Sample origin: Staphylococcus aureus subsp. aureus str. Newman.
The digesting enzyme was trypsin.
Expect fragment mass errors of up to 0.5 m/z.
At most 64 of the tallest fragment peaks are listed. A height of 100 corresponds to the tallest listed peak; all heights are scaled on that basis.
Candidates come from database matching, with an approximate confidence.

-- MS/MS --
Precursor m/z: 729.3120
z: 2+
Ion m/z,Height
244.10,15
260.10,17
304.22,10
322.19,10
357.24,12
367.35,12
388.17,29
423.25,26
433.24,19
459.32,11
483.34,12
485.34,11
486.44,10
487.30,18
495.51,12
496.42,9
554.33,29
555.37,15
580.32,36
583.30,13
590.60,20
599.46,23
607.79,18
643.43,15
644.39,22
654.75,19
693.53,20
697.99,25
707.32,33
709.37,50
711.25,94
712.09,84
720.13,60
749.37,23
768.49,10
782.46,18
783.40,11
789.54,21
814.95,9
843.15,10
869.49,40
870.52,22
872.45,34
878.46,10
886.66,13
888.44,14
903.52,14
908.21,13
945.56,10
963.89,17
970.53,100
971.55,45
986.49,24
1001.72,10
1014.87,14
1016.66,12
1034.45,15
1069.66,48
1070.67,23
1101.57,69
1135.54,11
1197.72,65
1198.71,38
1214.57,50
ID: (cam)-DALDNYEFEER
Confidence in the match: 75%
Other contenders: D(cam)ALDNYEFEER (confidence 10%); something unlisted (confidence 15%)
The fragments leave the site open.
From protein: Putative aldehyde dehydrogenase (SAV2122, Q99SD6); Observed mass: 1456.609 Da
Assignments for the leading candidate: 244.10: b2; 304.22: y2; 357.24: b3; 433.24: y3; 580.32: y4; 607.79: y9^2; 643.43: y10^2; 709.37: y5; 720.13: prec-18^2; 749.37: b6; 872.45: y6; 878.46: b7; 986.49: y7; 1101.57: y8; 1214.57: y9